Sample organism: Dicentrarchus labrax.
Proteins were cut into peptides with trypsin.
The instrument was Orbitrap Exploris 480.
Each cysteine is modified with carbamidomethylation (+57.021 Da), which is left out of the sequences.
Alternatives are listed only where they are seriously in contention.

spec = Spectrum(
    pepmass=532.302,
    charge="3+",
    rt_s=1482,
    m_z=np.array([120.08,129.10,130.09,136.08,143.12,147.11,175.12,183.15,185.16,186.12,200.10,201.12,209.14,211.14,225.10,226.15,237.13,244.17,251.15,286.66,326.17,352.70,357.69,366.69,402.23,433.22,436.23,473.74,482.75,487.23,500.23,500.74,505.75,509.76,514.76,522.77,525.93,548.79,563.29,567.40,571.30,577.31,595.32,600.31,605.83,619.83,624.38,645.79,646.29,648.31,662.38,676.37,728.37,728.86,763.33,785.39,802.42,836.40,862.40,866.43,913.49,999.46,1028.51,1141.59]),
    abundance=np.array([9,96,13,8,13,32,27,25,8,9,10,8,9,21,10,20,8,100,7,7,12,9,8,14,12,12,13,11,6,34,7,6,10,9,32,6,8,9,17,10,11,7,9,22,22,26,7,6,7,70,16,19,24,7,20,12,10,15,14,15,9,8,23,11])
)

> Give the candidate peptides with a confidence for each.
SRQDIQGKDPIIPK [high]

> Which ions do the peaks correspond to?
244.17 = y2, 129.10 = y1-18, 487.23 = b4, 514.76 = b9^2+, 147.11 = y1, 619.83 = b11^2+, 728.37 = b6, 1028.51 = b9, 600.31 = b5, 226.15 = y2-18, 676.37 = b12^2+, 563.29 = b10^2+, 130.09 = y1-17, 785.39 = b7, 326.17 = internal-DPI, 505.75 = b9-18^2+, 913.49 = b8
Likely interfering peptide: HSEKIHVDPDNFR, 3+, precursor 531.93. Ions: 175.12 = y1, 225.10 = b2, 436.23 = y3, 595.32 = b5, 648.31 = y5, 763.33 = y6, 862.40 = y7, 999.46 = y8